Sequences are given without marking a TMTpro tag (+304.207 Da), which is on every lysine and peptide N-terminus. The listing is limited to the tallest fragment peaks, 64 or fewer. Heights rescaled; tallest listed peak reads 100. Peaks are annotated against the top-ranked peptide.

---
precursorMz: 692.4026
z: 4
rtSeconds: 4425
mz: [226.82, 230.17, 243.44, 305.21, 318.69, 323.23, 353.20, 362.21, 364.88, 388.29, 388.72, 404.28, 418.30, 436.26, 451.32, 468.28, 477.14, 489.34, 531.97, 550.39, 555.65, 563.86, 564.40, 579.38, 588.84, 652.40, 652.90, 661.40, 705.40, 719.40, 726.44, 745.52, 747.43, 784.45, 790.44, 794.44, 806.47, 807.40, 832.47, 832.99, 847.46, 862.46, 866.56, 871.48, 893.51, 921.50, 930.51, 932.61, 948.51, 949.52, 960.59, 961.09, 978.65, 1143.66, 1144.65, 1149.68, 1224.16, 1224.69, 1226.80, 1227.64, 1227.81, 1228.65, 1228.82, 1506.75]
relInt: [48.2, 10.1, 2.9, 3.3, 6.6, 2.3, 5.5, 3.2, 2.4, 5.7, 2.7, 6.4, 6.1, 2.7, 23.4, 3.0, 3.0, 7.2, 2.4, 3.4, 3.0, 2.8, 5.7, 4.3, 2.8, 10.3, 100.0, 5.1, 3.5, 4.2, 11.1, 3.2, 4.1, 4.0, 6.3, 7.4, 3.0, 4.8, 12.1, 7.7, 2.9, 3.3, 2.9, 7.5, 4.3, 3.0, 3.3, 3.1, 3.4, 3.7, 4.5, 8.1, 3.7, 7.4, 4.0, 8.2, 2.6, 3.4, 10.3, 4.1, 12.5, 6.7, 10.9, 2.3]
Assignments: 451.32 -> y1 +K, 563.86 -> y4++ +EKN, 726.44 -> y7++ +PDL, 832.47 -> y9++ +PD, 489.34 -> b2 +AL, 794.44 -> b5 +M[Oxidation]SA, 893.51 -> b6 +V, 705.40 -> b4-H2O, 305.21 -> whole tag
Top hit: ALM[Oxidation]SAVPIPDPDLEKNK (highly likely)
PTMs: oxidation on M3
Elemental formula: C105[13C]21H211N23[15N]6O36S
Precursor error: -0.2 ppm
Matched intensity: 16%
Order taken from the database: A1-L2, M3-A5, P7-I8, P9-D10, P11-L13, E14-N16

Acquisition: Proteins were digested with trypsin. Measured on Orbitrap Fusion Lumos.